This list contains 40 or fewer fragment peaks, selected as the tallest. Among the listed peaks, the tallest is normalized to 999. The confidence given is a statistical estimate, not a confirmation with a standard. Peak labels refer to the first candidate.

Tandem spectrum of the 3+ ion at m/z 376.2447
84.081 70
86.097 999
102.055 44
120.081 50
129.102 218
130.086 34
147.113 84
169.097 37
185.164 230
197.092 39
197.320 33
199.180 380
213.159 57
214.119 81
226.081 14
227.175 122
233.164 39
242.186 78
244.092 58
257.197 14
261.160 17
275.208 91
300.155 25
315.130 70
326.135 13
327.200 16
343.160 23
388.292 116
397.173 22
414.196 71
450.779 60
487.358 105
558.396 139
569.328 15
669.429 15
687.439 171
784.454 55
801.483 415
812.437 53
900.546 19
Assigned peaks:
- 147.113: y1
- 275.208: y2
- 388.292: y3
- 487.358: y4
- 558.396: y5
- 687.439: y6
- 801.483: y7
- 900.546: y8
- 450.779: y8^2
- 227.175: b2
- 569.328: b5
- 129.102: y1-H2O
- 130.086: y1-NH3
- 257.197: y2-H2O
- 669.429: y6-H2O
- 784.454: y7-NH3
- 199.180: a2
- 185.164: internal LV-CO
- 213.159: internal LV
- 214.119: internal VN
- 226.081: internal NE-H2O
- 242.186: internal LK
- 244.092: internal NE
- 300.155: internal EAV
- 315.130: internal NEA
- 327.200: internal LVN
- 343.160: internal VNE
- 414.196: internal VNEA
- 84.081: immonium K-NH3
- 86.097: immonium L/I
- 102.055: immonium E
Top hit: LLVNEAVLKK
Match confidence: 0.99
Mods: none; Calculated monoisotopic mass: 1125.7121 Da; Precursor error: +0.1 ppm; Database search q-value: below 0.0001; Taxon: Sordaria macrospora; Observed mass: 1125.712 Da; Order taken from the database: none

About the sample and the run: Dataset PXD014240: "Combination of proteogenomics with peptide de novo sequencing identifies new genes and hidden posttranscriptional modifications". The biological source of the sample is Sordaria macrospora. Sample details: strain: R19027 (wild type); genotype: wild type; genome: PRJNA391581; material: mycelium; time: 7 days; medium: BMM liquid medium; method: trypsin digestion, pH 8. Enzyme: trypsin.